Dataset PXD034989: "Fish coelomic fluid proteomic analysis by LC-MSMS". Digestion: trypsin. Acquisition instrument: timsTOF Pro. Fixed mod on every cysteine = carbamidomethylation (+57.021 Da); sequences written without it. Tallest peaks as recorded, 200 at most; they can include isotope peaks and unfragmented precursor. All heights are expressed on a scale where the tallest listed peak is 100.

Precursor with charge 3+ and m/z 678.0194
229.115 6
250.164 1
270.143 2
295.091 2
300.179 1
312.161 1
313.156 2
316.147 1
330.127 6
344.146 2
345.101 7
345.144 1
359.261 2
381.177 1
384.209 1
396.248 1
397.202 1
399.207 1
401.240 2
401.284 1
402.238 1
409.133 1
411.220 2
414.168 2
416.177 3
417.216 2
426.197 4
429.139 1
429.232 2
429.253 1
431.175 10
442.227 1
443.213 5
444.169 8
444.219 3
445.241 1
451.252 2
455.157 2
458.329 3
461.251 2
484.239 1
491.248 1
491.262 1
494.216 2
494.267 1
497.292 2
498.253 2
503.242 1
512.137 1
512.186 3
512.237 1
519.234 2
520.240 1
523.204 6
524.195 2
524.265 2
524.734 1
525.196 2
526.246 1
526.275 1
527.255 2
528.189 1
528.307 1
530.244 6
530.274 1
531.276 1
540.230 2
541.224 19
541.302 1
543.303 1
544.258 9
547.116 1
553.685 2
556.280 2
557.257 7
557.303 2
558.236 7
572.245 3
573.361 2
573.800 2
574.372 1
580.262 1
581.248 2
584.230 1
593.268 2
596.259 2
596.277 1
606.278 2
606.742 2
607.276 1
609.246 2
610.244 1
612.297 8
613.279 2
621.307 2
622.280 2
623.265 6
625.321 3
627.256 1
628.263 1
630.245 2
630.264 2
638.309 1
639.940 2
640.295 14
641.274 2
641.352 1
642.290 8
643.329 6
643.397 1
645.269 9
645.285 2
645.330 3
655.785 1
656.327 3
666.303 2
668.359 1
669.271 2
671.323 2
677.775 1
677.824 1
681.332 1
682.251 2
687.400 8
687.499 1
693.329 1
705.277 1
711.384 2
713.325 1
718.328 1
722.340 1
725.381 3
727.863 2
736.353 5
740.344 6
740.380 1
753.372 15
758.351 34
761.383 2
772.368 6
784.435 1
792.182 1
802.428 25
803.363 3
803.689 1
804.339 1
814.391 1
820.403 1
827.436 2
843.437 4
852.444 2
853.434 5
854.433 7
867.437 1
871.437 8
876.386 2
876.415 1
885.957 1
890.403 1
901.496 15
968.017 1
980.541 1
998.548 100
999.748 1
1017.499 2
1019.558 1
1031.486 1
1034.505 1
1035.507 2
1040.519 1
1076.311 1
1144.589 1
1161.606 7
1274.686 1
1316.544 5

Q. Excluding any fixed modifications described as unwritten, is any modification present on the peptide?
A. The answer is no.

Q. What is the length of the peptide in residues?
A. Residues: 18.

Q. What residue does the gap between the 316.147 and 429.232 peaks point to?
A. With a residue mass of 113.084, leucine or isoleucine (L/I) matches the gap of 113.085.

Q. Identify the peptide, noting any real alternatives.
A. ISDIDVDLYPVDNDVIVK - 99%

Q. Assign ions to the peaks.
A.
| m/z | ion |
|---|---|
| 316.147 | b3 |
| 330.127 | internal DVD |
| 344.146 | internal DID |
| 345.101 | internal DND |
| 359.261 | y3 |
| 401.240 | a4 |
| 411.220 | b4-18 |
| 426.197 | internal PVDN |
| 429.232 | b4 |
| 431.175 | internal SDID |
| 442.227 | internal NDVI |
| 443.213 | internal DIDV |
| 444.169 | internal VDND |
| 444.219 | internal DIDV 13C |
| 451.252 | y8(2+) |
| 458.329 | y4 |
| 491.248 | internal VDLY |
| 491.262 | y9-17(2+) |
| 526.246 | b5-18 |
| 541.224 | internal PVDND |
| 544.258 | b5 |
| 573.361 | y5 |
| 625.321 | b6-18 |
| 640.295 | internal PVDNDV |
| 643.329 | b6 |
| 687.400 | y6 |
| 740.344 | b7-18 |
| 758.351 | b7 |
| 802.428 | y7 |
| 843.437 | a8 |
| 853.434 | b8-18 |
| 871.437 | b8 |
| 901.496 | y8 |
| 980.541 | y9-18 |
| 998.548 | y9 |
| 1034.505 | b9 |
| 1144.589 | y10-17 |
| 1161.606 | y10 |
| 1274.686 | y11 |

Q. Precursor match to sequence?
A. The m/z should be 678.0210 in theory, so the error is -2.4 ppm.